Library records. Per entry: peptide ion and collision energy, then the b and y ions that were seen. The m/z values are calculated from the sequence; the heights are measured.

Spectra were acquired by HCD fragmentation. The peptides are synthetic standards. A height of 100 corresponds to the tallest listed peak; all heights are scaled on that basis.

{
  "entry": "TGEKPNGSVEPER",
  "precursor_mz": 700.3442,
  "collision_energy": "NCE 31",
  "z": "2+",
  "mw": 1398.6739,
  "mz_values": [1112.569, 999.474, 984.474, 887.422, 870.432, 773.379, 716.357, 649.820, 629.325, 621.310, 556.788, 530.257, 492.741, 416.214, 401.214, 288.119, 175.119, 159.076],
  "intensity_values": [2, 3, 100, 6, 2, 5, 3, 3, 2, 2, 15, 3, 5, 4, 13, 9, 5, 6],
  "assignment": ["y10", "b10", "y9", "y8", "b9", "y7", "y6", "y12^2+", "y5", "y11^2+", "y10^2+", "y4", "y9^2+", "b4", "y3", "b3", "y1", "b2"]
}

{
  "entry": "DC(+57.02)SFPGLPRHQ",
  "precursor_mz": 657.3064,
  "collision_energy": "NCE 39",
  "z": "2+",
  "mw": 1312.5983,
  "mz_values": [1038.548, 951.516, 804.448, 707.395, 650.373, 537.289, 402.727, 363.097, 284.135, 276.065, 147.076],
  "intensity_values": [10, 7, 100, 17, 5, 35, 11, 11, 23, 24, 30],
  "assignment": ["y9", "y8", "y7", "y6", "y5", "y4", "y7^2+", "b3", "y2", "b2", "y1"]
}

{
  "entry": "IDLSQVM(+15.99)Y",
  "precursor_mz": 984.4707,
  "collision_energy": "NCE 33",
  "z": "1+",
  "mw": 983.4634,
  "mz_values": [656.361, 643.276, 557.293, 429.234, 428.185, 342.202, 329.117, 229.118],
  "intensity_values": [37, 12, 49, 31, 54, 47, 100, 68],
  "assignment": ["b6", "y5", "b5", "b4", "y3", "b3", "y2", "b2"]
}

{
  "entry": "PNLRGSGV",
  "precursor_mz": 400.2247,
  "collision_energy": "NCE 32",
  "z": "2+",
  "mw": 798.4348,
  "mz_values": [702.389, 682.363, 625.342, 588.346, 481.288, 475.262, 212.103, 175.108, 118.086],
  "intensity_values": [100, 9, 3, 31, 1, 7, 10, 5, 7],
  "assignment": ["y7", "b7", "b6", "y6", "b4", "y5", "b2", "y2", "y1"]
}

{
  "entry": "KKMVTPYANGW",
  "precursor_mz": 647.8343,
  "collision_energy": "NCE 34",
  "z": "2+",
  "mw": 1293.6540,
  "mz_values": [1166.566, 1090.571, 1033.550, 919.507, 848.470, 808.362, 707.315, 685.407, 610.262, 588.354, 545.789, 487.306, 460.257, 447.199, 424.739, 388.238, 376.162, 343.207, 262.119, 257.197, 205.097],
  "intensity_values": [4, 13, 20, 27, 18, 10, 37, 3, 3, 76, 6, 35, 16, 7, 5, 13, 13, 3, 99, 34, 100],
  "assignment": ["y10", "b10", "b9", "b8", "b7", "y7", "y6", "b6", "y5", "b5", "b10^2+", "b4", "b8^2+", "y4", "b7^2+", "b3", "y3", "b6^2+", "y2", "b2", "y1"]
}

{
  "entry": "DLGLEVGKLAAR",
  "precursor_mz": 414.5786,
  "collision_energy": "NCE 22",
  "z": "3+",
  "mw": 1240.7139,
  "mz_values": [714.462, 615.394, 507.309, 478.798, 430.277, 422.256, 357.735, 286.140, 229.118],
  "intensity_values": [2, 4, 100, 5, 2, 5, 3, 1, 7],
  "assignment": ["y7", "y6", "y10^2+", "y9^2+", "y4", "y8^2+", "y7^2+", "b3", "b2"]
}

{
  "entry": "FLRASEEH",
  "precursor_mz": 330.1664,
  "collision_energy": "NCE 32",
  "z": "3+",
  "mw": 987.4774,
  "mz_values": [704.373, 575.330, 572.231, 501.194, 421.212, 417.261, 414.162, 364.670, 285.119, 156.077],
  "intensity_values": [4, 1, 5, 2, 24, 2, 1, 7, 6, 100],
  "assignment": ["b6", "b5", "y5", "y4", "y7^2+", "b3", "y3", "y6^2+", "y2", "y1"]
}

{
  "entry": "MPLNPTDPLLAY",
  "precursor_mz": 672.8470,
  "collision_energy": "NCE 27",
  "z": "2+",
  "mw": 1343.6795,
  "mz_values": [1163.613, 1092.576, 979.492, 866.408, 769.355, 576.339, 456.228, 366.202, 253.118, 182.081],
  "intensity_values": [7, 24, 100, 15, 22, 1, 3, 3, 37, 30],
  "assignment": ["b11", "b10", "b9", "b8", "b7", "y5", "b4", "y3", "y2", "y1"]
}

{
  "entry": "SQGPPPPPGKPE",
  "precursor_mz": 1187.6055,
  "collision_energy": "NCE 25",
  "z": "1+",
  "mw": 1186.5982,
  "mz_values": [1040.552, 972.515, 943.500, 915.493, 818.441, 815.405, 721.388, 661.330, 624.335, 564.278, 467.225, 370.172],
  "intensity_values": [6, 77, 100, 77, 72, 14, 63, 15, 28, 15, 19, 3],
  "assignment": ["b11", "y10", "b10", "y9", "y8", "b9", "y7", "b7", "y6", "b6", "b5", "b4"]
}